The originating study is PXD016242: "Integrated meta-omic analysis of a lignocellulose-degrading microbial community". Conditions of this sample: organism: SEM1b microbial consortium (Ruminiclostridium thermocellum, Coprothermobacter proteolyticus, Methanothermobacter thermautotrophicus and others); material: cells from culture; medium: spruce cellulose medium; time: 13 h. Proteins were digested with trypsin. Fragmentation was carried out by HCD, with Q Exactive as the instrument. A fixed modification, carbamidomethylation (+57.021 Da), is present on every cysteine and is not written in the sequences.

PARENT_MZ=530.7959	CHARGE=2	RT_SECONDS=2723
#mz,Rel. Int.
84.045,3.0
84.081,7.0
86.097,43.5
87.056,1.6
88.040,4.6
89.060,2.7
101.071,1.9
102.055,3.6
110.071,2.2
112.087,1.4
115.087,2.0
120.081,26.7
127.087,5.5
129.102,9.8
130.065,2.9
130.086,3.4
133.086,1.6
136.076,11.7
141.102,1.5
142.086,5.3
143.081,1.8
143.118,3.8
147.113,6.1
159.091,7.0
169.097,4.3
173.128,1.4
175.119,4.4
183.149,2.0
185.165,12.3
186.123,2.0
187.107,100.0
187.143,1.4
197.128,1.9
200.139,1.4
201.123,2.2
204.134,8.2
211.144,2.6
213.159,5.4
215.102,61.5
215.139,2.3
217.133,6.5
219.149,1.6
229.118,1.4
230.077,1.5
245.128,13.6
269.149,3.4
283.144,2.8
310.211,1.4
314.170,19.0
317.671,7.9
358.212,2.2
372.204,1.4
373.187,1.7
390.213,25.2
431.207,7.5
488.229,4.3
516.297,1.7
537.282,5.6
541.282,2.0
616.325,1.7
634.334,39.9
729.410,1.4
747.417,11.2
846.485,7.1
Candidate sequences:
1. DVVLPFWGK, probability 99%
PTMs: none
Matched intensity: 84%
Backbone bonds with an ion: 7 of 8
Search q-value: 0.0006
Protein: MurF, putative (COPRO5265_0672, B5Y8C3)
Residues: 257-265
Precursor neutral mass: 1059.577 Da
Stretches of unproven order: D1-V2
Identified fragments: 187.107 (a2+), 215.102 (b2+), 86.097 (immonium L/I), 634.334 (y5+), 120.081 (immonium F), 390.213 (y3+), 314.170 (b3+), 245.128 (internal PF), 185.165 (internal VL-CO), 747.417 (y6+), 129.102 (y1-H2O+), 204.134 (y2+), 317.671 (y5++), 431.207 (internal PFW), 846.485 (y7+), 84.081 (immonium K-NH3), 159.091 (immonium W), 217.133 (internal PF-CO), 147.113 (y1+), 537.282 (y4+), 213.159 (internal VL), 88.040 (a1+), 488.229 (internal PFWG), 130.086 (y1-NH3+), 211.144 (internal LP), 358.212 (internal LPF), 183.149 (internal LP-CO), 186.123 (y2-H2O+), 373.187 (y3-NH3+), 372.204 (y3-H2O+), 310.211 (internal VLP)